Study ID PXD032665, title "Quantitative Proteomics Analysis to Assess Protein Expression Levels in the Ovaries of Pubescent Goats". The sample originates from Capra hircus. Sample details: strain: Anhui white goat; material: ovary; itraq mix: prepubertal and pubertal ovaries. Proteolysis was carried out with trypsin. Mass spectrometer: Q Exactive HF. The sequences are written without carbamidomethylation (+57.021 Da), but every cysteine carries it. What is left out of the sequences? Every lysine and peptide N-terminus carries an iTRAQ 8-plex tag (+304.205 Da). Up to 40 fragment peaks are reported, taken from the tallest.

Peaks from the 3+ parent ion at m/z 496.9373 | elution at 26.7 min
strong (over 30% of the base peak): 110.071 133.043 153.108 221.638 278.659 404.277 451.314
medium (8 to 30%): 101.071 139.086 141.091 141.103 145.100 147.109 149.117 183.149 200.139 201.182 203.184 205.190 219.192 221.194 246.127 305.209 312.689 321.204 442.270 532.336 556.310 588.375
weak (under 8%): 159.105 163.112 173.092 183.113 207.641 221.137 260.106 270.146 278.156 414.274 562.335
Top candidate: VQVCSCK - fairly confident, 85% / something else - doubtful, 15%
Mods: only the fixed ones; Formula: C48[13C]14H109N17[15N]2O18S2; Monoisotopic mass: 1487.8050 Da; Precursor error: -10.0 ppm; Intensity explained: 19%; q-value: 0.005; Species: Capra hircus; Residues the ladder does not order: V3-C6
Identified fragments: 101.07 is Imm-Q, 133.04 is Imm-C(cam), 404.28 is b1, 451.31 is y1, 532.34 is b2